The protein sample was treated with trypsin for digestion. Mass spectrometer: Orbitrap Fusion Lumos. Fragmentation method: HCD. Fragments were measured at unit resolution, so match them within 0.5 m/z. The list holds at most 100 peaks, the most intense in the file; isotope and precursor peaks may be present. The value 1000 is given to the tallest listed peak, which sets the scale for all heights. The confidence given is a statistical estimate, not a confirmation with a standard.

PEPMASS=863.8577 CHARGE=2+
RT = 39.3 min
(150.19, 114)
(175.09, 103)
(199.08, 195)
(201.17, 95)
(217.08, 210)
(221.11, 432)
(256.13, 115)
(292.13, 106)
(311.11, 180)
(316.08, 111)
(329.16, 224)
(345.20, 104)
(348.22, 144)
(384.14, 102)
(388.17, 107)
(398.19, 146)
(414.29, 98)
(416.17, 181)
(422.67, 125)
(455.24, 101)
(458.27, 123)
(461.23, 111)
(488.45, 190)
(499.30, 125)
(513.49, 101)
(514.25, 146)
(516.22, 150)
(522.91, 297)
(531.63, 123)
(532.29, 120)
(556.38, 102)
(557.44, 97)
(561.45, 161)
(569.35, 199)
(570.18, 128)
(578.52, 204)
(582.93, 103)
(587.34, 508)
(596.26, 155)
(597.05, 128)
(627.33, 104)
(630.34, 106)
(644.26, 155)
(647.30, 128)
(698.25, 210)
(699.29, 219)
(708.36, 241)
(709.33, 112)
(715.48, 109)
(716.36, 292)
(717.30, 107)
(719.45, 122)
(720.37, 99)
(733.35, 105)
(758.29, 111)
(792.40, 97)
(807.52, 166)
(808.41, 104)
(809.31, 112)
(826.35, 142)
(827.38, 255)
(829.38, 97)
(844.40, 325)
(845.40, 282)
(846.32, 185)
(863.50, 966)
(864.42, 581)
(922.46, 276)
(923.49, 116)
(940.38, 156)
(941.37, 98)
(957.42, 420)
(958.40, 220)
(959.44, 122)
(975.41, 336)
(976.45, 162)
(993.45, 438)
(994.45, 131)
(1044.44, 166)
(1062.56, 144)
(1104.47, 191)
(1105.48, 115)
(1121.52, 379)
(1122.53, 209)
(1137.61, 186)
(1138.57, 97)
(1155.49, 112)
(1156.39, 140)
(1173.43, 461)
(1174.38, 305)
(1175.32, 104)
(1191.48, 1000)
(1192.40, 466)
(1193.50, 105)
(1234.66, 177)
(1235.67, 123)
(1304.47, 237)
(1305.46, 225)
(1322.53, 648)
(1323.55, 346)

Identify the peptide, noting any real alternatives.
{"EAQSGNEQMSEMLAAM": 0.99}

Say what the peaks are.
y1+	150.19
b2+	201.17
y2+	221.11
y3+	292.13
b3-H2O+	311.11
b3+	329.16
a4+	388.17
b4-H2O+	398.19
b4+	416.17
b5-H2O+	455.24
b6-H2O+	569.35
b6+	587.34
y6-H2O+	647.30
b7-H2O+	698.25
b7-NH3+	699.29
b7+	716.36
b7+ iso1	717.30
b8-H2O+	826.35
b8-NH3+	827.38
b8+	844.40
b9-H2O+	957.42
b9+	975.41
b9+ iso1	976.45
b10-H2O+	1044.44
b11-H2O+	1173.43
b11-H2O+ iso1	1174.38
b11+	1191.48
b11+ iso1	1192.40
b12-H2O+	1304.47
b12+	1322.53
b12+ iso1	1323.55

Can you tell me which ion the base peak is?
Peak m/z 1191.48 -> b11+: the first 11 residues (EAQSGNEQMSE), charge 1+.